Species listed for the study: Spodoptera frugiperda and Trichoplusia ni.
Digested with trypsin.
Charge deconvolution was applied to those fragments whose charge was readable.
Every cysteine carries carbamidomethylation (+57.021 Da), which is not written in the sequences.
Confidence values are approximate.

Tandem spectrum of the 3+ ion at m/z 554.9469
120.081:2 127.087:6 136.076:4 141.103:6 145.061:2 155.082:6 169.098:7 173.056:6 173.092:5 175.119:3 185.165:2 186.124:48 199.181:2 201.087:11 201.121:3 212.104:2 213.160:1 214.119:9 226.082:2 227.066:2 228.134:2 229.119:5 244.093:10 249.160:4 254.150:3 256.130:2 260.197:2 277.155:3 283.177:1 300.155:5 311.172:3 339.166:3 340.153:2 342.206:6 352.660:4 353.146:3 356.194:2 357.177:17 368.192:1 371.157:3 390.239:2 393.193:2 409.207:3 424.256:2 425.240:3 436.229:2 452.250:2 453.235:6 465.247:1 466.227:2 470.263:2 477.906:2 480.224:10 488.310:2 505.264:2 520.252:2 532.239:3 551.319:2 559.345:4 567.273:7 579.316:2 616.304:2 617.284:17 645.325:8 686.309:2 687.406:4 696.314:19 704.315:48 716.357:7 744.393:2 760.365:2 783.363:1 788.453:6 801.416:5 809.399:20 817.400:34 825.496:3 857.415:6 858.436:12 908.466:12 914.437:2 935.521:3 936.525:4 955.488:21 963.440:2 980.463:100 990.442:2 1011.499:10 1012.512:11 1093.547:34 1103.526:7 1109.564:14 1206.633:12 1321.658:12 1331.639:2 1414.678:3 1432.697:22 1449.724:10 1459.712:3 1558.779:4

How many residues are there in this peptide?
Residues: 14.

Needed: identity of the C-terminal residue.
R, arginine.

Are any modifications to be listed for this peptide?
No reportable modification.

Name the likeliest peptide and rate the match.
NVQDLIYISHSMSR
Estimated confidence: 99%

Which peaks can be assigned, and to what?
136.076: Imm-Y | 175.119: y1 | 186.124: a2 | 214.119: b2 | 228.134: int(VQ) | 229.119: int(DL) | 244.093: int(QD) | 249.160: int(IY-CO) | 277.155: int(IY) | 352.660: y6²⁺ | 357.177: int(QDL) | 390.239: int(LIY) | 393.193: y3 | 409.207: y7²⁺ | 470.263: int(QDLI) | 480.224: y4 | 505.264: int(DLIY) | 617.284: y5 | 686.309: y6-H2O | 704.315: y6 | 716.357: y12-H2O²⁺ | 817.400: y7 | 963.440: y8-NH3 | 980.463: y8 | 1093.547: y9 | 1206.633: y10 | 1321.658: y11 | 1432.697: y12-NH3 | 1449.724: y12